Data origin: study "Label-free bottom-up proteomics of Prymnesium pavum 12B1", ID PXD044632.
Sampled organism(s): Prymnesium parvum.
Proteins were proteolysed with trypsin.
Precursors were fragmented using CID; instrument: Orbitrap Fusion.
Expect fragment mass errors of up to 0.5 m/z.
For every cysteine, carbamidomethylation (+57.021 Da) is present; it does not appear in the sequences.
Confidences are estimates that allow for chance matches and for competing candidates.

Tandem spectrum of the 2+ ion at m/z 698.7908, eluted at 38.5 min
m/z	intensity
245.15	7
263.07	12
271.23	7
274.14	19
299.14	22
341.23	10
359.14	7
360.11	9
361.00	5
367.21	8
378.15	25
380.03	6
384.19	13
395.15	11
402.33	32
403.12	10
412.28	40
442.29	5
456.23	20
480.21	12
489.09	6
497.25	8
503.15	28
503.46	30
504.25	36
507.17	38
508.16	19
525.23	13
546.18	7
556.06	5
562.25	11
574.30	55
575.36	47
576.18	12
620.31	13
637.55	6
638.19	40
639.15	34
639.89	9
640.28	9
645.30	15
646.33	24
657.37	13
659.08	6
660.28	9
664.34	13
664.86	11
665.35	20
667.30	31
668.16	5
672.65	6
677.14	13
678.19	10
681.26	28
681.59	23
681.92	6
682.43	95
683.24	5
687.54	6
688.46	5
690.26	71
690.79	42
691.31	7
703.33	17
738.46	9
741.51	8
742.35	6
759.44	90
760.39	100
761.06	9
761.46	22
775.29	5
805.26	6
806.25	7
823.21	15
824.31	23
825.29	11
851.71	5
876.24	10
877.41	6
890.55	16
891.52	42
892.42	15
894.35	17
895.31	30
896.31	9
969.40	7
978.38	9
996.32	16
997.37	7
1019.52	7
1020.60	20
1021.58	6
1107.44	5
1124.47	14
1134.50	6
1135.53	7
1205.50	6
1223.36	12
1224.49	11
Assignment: M(ox)DDEMGGAATQVR
ID confidence: firm
Close rivals: none in contention
PTMs: oxidation on M1
Monoisotopic mass: 1395.5759 Da
Mass error: -6.3 ppm
Cleavages seen: 9 of 12
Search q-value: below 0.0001
Taxon: Prymnesium parvum
Observed mass: 1395.567 Da
Order not shown by the fragments: M1-D2, V12-R13
Fragment assignments: 274.14: y2 +VR, 402.33: y3 +Q, 503.46: y4 +T, 574.30: y5 +A, 645.30: y6 +A, 759.44: y8 +GG, 890.55: y9 +M, 1019.52: y10 +E, 1134.50: y11 +D, 263.07: b2 +M(ox)D, 378.15: b3 +D, 507.17: b4 +E, 638.19: b5 +M, 823.21: b8 +GGA, 894.35: b9 +A, 384.19: y3-H2O, 245.15: b2-H2O, 360.11: b3-H2O, 489.09: b4-H2O, 677.14: b6-H2O, 805.26: b8-H2O, 806.25: b8-NH3, 876.24: b9-H2O, 1205.50: b12-NH3, 690.26: precursor-H2O^2, 877.41: b9-H2O+i